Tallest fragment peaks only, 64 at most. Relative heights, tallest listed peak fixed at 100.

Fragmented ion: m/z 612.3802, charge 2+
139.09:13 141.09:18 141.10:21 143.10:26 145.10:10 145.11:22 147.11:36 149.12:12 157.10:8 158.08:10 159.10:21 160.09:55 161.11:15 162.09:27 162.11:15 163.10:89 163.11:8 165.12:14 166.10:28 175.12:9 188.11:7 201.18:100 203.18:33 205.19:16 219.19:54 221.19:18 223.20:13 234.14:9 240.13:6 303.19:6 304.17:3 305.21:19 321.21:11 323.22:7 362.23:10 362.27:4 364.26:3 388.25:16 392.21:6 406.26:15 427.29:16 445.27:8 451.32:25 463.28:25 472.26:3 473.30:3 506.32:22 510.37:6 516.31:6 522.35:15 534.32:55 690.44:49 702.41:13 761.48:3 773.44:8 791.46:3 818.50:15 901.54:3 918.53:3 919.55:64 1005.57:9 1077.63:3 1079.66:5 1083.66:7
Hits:
* (itraq8)-TGAPAAK(itraq8)	near certain, 98%
Theoretical neutral mass: 1222.7495 Da; Share of listed intensity explained: 24%; Bonds covered: 5 of 6; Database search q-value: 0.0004; Protein: ATP-citrate synthase (A0A3Q1GYE6); Location: 448-454; Observed mass: 1222.746 Da; Residues whose order the peaks leave open: P4-A5
Fragment annotation:
240.13: internal APA
305.21: intact tag
406.26: b1
445.27: b2-H2O
451.32: y1
463.28: b2
506.32: a3
516.31: b3-H2O
522.35: y2
534.32: b3
690.44: y4
702.41: b5
761.48: y5
773.44: b6
818.50: y6

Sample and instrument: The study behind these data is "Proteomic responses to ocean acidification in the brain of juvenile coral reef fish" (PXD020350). Organism(s): Acanthochromis polyacanthus. Sample details: material: whole brain; time: juvenile, 5 weeks old; extract: protein, tryptic peptides, SCX fractionated; mixed channels: control and elevated CO2 (short-term, long-term, inter-generational) for sensitive and tolerant parental phenotypes. Digestion was done with trypsin. Measurements were performed with Q Exactive HF as the instrument.